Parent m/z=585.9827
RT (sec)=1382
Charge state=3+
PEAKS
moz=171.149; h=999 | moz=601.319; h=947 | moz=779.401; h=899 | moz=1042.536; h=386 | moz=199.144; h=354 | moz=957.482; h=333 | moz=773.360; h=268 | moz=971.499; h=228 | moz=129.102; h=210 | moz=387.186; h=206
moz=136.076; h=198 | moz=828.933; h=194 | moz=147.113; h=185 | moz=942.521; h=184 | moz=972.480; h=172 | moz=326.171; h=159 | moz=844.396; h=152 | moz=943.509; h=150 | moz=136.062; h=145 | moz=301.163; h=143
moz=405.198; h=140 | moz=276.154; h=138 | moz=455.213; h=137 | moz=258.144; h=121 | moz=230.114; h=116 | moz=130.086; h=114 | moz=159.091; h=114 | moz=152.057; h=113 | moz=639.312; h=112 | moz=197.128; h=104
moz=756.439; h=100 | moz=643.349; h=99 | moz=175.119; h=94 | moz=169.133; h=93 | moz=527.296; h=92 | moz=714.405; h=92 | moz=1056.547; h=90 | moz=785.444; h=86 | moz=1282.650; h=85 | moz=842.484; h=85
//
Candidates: {"VVALRADMDALPVEEK": 0.99}
Molecular formula: C76H130N20O25S | Cleavages seen: 8 of 15 | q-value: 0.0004 | From protein: N-acyl-L-amino acid amidohydrolase (CCNA_02540, A0A0H3C9C6) | Neutral mass: 1754.926 Da | Order not fixed by the main ion series: A3-D9, P12-V13
Peak assignments: 129.102 (y1-H2O) | 130.086 (y1-NH3) | 147.113 (y1) | 169.133 (int PV-CO) | 171.149 (a2) | 197.128 (int PV) | 199.144 (b2) | 258.144 (y2-H2O) | 276.154 (y2) | 301.163 (y5^2+) | 326.171 (int PVE) | 387.186 (y3-H2O) | 405.198 (y3) | 455.213 (int PVEE) | 601.319 (y5) | 714.405 (y6) | 779.401 (y14^2+) | 785.444 (y7) | 828.933 (y15^2+) | 943.509 (a9) | 971.499 (b9) | 1042.536 (b10)

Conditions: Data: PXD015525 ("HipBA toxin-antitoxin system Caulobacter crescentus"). This one is from Caulobacter vibrioides NA1000. Recorded for this sample: strain: NA1000; material: cells; genotype: wild type; time: exponential phase; medium: PYE; extract: SCX fraction, IMAC phosphopeptide enrichment. The digesting enzyme was trypsin. These are HCD spectra acquired on Q Exactive.